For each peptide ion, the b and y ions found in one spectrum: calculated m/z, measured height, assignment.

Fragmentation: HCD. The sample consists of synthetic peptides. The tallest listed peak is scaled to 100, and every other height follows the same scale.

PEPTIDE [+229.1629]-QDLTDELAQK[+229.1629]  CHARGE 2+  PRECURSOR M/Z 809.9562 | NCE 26
358.2288 <46%> "b1"
376.2757 <42%> "y1"
473.2557 <94%> "b2"
504.3343 <34%> "y2"
575.3714 <33%> "y3"
586.3398 <25%> "b3"
687.3875 <16%> "b4"
688.4555 <22%> "y4"
802.4144 <100%> "b5"
817.4981 <68%> "y5"
931.4570 <27%> "b6"
1033.5728 <29%> "y7"
1044.5410 <29%> "b7"
1115.5781 <25%> "b8"
1146.6567 <63%> "y8"
1243.6367 <24%> "b9"
1261.6837 <37%> "y9"

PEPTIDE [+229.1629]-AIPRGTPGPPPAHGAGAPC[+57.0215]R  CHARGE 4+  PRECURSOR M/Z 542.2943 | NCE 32
175.1190 <3%> "y1"
334.2263 <2%> "b4^2+"
413.1928 <32%> "y8^2+"
413.2608 <2%> "b6^2+"
414.2914 <3%> "b2"
432.2024 <7%> "y3"
447.8875 <2%> "y14^3+"
490.2979 <47%> "b8^2+"
493.6192 <18%> "b13^3+"
503.2395 <2%> "y4"
512.6263 <26%> "b14^3+"
536.3054 <12%> "b15^3+"
538.8243 <7%> "b9^2+"
545.7642 <3%> "y11^2+"
555.3125 <12%> "b16^3+"
560.2609 <18%> "y5"
578.9916 <7%> "b17^3+"
587.3507 <8%> "b10^2+"
594.2905 <4%> "y12^2+"
631.2980 <14%> "y6"
635.8771 <6%> "b11^2+"
664.6860 <2%> "b19^3+"
671.3956 <100%> "b12^2+"
688.3195 <56%> "y7"
739.9251 <1%> "b13^2+"
825.3784 <5%> "y8"
896.4155 <4%> "y9"
993.4683 <3%> "y10"

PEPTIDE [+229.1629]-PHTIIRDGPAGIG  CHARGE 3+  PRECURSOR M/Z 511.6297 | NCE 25
189.1234 <3%> "y2"
283.1684 <2%> "b3^2+"
464.2819 <2%> "b2"
560.3273 <2%> "b8^2+"
644.3722 <9%> "b10^2+"
672.8829 <100%> "b11^2+"
729.4249 <2%> "b12^2+"
855.4683 <2%> "y9"

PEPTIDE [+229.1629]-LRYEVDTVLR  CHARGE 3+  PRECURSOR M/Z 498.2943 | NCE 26
175.1190 <45%> "y1"
250.1813 <11%> "b2^2+"
288.2030 <3%> "y2"
387.2714 <5%> "y3"
396.2343 <21%> "b4^2+"
445.7685 <4%> "b5^2+"
488.3191 <59%> "y4"
503.2820 <100%> "b6^2+"
553.8058 <22%> "b7^2+"
603.3461 <87%> "y5"
659.8820 <47%> "b9^2+"
702.4145 <16%> "y6"
831.4570 <4%> "y7"
994.5204 <5%> "y8"
1106.6044 <4%> "b7"
1205.6727 <5%> "b8"

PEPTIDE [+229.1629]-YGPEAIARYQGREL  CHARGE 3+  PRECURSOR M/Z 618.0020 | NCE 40
132.1019 <9%> "y1"
393.2336 <30%> "b1"
417.2456 <2%> "y3"
450.2550 <70%> "b2"
461.2487 <2%> "y7^2+"
474.2671 <18%> "y4"
496.7672 <5%> "y8^2+"
544.3085 <16%> "b8^2+"
547.3077 <2%> "b3"
553.3093 <2%> "y9^2+"
588.8278 <36%> "y10^2+"
602.3256 <18%> "y5"
625.8402 <2%> "b9^2+"
676.3503 <100%> "b4"
689.8694 <11%> "b10^2+"
701.8755 <9%> "y12^2+"
718.3802 <16%> "b11^2+"
730.3862 <30%> "y13^2+"
747.3875 <89%> "b5"
765.3890 <32%> "y6"
860.4716 <14%> "b6"
931.5087 <7%> "b7"

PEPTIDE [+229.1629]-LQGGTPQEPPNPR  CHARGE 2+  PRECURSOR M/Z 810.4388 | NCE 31
175.1190 <3%> "y1"
272.1717 <11%> "y2"
343.2543 <25%> "b1"
471.3128 <17%> "b2"
483.2674 <2%> "y4"
528.3343 <5%> "b3"
580.3202 <100%> "y5"
585.3558 <6%> "b4"
686.4034 <27%> "b5"
709.3628 <2%> "y6"
911.5148 <8%> "b7"
934.4741 <19%> "y8"
1035.5217 <2%> "y9"
1040.5574 <60%> "b8"
1092.5432 <4%> "y10"
1137.6101 <1%> "b9"
1149.5647 <14%> "y11"
1277.6233 <16%> "y12"
1348.7058 <5%> "b11"
1445.7587 <2%> "b12"